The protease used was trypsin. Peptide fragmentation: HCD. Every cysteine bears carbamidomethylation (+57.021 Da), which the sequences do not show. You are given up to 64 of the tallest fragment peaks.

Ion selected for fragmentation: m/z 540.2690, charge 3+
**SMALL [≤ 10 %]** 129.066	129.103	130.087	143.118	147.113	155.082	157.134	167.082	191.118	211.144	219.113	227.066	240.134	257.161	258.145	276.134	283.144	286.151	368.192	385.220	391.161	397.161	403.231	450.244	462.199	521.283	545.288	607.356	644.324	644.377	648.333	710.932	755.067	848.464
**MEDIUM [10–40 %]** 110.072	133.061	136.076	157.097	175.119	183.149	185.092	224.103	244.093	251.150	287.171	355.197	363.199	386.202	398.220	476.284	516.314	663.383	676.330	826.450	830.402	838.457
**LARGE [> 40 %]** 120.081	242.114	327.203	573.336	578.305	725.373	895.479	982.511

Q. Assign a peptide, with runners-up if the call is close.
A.
* DQFALAM[Oxidation]YFIQQK	99%

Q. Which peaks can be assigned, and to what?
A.
120.081 imm. F
136.076 imm. Y
244.093 b_2
663.383 y_5
516.314 y_4
826.450 y_6
386.202 y_3-NH3
129.103 y_1-H2O
147.113 y_1
258.145 y_2-NH3
462.199 b_4
385.220 y_3-H2O
403.231 y_3
391.161 b_3
227.066 b_2-NH3
257.161 y_2-H2O
130.087 y_1-NH3

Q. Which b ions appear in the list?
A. b2, b3 and b4.